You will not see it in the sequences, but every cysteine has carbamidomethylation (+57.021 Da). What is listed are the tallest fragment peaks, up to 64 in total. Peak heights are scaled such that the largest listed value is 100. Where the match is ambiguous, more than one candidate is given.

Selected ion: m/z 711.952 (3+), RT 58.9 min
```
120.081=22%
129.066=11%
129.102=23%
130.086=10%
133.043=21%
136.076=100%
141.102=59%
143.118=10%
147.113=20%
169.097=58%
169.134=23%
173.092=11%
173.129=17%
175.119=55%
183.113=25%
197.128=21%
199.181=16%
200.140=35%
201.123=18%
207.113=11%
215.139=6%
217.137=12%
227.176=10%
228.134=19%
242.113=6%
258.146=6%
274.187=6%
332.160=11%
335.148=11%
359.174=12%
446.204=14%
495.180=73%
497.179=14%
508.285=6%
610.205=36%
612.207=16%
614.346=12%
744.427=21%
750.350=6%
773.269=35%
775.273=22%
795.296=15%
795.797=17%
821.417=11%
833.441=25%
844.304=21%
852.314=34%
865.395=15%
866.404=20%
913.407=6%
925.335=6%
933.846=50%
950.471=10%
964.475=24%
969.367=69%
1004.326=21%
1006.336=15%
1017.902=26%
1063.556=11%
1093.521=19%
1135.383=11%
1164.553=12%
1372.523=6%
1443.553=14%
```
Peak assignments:
y1 175.119
y2 335.148
y3 495.180
y4 610.205
y5 773.269
y6 844.304
y7 1004.326
y12(2+) 795.296
y13(2+) 852.314
y14(2+) 933.846
y15(2+) 969.367
y16(2+) 1017.902
b2 197.128
b8 866.404
y14-17(2+) 925.335
a2 169.134
int. PA-28 141.102
int. PA 169.097
int. PAY 332.160
int. PAYN 446.204
imm(C(cam)) 133.043
imm(Y) 136.076
y12(2+) isotope 795.797
Best candidate: VPAYNSAYIECAYDCCR plus a sodium ion in place of a proton (+21.982 Da), site not determined
Confidence: 90%
Protein's organism: Mus musculus; Neutral mass: 2132.834 Da

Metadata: The sample comes from Mus musculus. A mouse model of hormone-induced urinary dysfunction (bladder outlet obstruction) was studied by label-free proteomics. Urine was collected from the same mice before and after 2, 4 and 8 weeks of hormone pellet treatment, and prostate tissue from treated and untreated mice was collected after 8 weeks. Recorded for this sample: material: prostate; treatment: untreated; time: 8 weeks. The digesting enzyme was trypsin. Measured on Q Exactive (HCD).